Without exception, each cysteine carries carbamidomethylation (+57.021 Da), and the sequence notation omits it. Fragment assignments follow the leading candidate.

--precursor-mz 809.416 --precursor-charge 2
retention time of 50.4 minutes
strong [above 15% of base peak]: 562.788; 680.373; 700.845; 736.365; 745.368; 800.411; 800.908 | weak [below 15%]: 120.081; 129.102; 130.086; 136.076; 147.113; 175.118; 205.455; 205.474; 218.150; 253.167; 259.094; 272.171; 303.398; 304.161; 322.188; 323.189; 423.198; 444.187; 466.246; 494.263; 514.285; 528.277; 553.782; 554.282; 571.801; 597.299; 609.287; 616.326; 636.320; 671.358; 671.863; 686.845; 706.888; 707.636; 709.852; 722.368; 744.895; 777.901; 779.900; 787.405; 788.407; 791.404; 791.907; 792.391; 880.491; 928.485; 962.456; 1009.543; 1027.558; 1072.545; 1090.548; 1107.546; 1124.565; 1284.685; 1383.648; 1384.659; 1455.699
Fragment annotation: 147.113 -> y1, 218.150 -> y2, 494.263 -> y4, 609.287 -> y5, 1090.548 -> y9, 680.373 -> y11++, 744.895 -> y12++, 259.094 -> b2, 528.277 -> b4, 880.491 -> b7, 1009.543 -> b8, 1124.565 -> b9, 562.788 -> b9++, 636.320 -> b10++, 700.845 -> b11++, 736.365 -> b12++, 129.102 -> y1-H2O, 130.086 -> y1-NH3, 1072.545 -> y9-H2O, 671.863 -> y11-NH3++, 1107.546 -> b9-NH3, 553.782 -> b9-H2O++, 1383.648 -> b11-NH3, 800.411 -> precursor-H2O++, 800.908 -> precursor-NH3++, 597.299 -> int PVRED, 120.081 -> immonium F, 554.282 -> b9-H2O++ isotope, 1384.659 -> b11-NH3 isotope
Interpretation: EELRPVREDFEAK
Chance of being right: 0.99
PTMs: none
Chemical formula: C70H112N20O24
Calculated mass: 1616.8158 Da
Cleavages seen: 9 of 12
Protein's organism: Homo sapiens
Measured neutral mass: 1616.817 Da

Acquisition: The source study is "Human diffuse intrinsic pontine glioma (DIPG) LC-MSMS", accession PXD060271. Organism(s): Homo sapiens. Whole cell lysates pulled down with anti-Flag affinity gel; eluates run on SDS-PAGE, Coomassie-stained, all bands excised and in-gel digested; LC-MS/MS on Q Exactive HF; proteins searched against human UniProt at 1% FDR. The protease used was trypsin. Fragment spectra were generated by HCD and measured on Q Exactive HF.